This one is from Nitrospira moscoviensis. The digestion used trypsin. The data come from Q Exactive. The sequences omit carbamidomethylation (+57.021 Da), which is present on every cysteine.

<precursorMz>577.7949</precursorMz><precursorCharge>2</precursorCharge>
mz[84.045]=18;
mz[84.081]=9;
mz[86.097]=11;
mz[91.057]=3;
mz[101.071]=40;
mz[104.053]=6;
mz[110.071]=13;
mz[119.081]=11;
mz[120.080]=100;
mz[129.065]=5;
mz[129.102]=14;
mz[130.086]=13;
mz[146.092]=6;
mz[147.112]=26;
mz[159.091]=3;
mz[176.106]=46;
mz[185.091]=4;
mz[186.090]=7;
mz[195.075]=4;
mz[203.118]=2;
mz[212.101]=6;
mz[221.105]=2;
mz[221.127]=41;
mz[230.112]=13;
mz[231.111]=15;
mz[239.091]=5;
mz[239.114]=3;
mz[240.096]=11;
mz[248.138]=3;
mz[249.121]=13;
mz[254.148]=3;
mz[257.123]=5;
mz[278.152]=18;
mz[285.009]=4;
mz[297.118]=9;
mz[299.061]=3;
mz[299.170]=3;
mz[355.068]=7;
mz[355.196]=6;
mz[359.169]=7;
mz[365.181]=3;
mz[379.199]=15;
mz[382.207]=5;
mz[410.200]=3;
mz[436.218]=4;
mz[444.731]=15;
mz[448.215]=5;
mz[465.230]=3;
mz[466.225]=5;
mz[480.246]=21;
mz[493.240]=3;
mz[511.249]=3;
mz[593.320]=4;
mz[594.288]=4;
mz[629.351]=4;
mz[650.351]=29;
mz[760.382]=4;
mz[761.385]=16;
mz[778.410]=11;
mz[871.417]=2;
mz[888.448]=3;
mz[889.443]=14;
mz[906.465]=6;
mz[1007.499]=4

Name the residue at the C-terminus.
It is lysine (K).

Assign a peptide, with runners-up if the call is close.
1) FTQQGLTTMK	secure

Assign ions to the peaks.
immonium Q-NH3 = 84.045; immonium K-NH3 = 84.081; immonium L/I = 86.097; immonium Q = 101.071; immonium M = 104.053; immonium F = 120.080; y(1)-H2O = 129.102; y(1)-NH3 = 130.086; y(1) = 147.112; internal TQ-H2O = 212.101; a(2) = 221.127; internal TQ = 230.112; b(2)-H2O = 231.111; b(2) = 249.121; internal QQ = 257.123; y(2) = 278.152; internal QGL = 299.170; b(3)-H2O = 359.169; y(3) = 379.199; y(8)-H2O²⁺ = 444.731; y(4) = 480.246; y(6) = 650.351; y(7)-NH3 = 761.385; y(7) = 778.410; y(8)-H2O = 888.448; y(8)-NH3 = 889.443; y(8) = 906.465

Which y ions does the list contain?
y1, y2, y3, y4, y6, y7 and y8.